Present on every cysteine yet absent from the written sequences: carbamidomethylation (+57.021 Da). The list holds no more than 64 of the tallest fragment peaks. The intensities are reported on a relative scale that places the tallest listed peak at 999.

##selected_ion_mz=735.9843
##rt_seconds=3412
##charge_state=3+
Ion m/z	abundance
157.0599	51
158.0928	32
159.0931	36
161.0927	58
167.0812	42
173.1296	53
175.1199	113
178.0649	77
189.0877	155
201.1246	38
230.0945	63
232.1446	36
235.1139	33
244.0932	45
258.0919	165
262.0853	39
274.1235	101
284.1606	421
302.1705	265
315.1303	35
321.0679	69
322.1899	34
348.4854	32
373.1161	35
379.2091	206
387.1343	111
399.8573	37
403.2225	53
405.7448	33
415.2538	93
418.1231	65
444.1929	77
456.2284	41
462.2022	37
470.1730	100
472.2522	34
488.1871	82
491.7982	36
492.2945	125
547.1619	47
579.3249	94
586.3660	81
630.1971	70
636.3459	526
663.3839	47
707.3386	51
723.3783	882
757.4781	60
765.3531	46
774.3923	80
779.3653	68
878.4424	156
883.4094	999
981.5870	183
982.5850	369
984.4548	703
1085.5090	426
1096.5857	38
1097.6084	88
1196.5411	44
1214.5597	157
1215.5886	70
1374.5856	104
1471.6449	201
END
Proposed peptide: TSILCCPCQ[Deamidated]TTCSGSLGFR (99%)
Molecular formula: C88H144N26O32S4
Calculated mass: 2204.9323 Da
Precursor error: -0.5 ppm
Matched intensity: 73%
Cleavages seen: 16 of 18
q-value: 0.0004
From protein: Keratin-associated protein 13-4 (KRTAP13-4, Q3LI77)
Taxon: Homo sapiens
Ion assignments: {"883.41": "y8+", "723.38": "y7+", "984.45": "y9+", "636.35": "y6+", "1085.51": "y10+", "284.16": "b3-H2O+", "302.17": "b3+", "379.21": "y3+", "1471.64": "y13+", "258.09": "int. CP", "1214.56": "y11+", "189.09": "b2+", "492.29": "y4+", "175.12": "y1+", "387.13": "int. PCQ[Deamidated]", "1374.59": "y12+", "274.12": "int. LC", "579.32": "y5+", "415.25": "b4+", "321.07": "int. CC", "418.12": "int. CCP", "230.09": "int. CP-CO", "161.09": "a2+", "173.13": "int. SI-CO", "547.16": "int. CPCQ[Deamidated]", "1196.54": "y11-H2O+", "262.09": "int. TC", "201.12": "int. SI", "322.19": "y2+", "158.09": "y1-NH3+"}

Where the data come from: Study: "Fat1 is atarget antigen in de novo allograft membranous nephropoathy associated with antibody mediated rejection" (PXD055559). Origin (species): Homo sapiens. The digestion used trypsin. The instrument in this experiment was Q Exactive.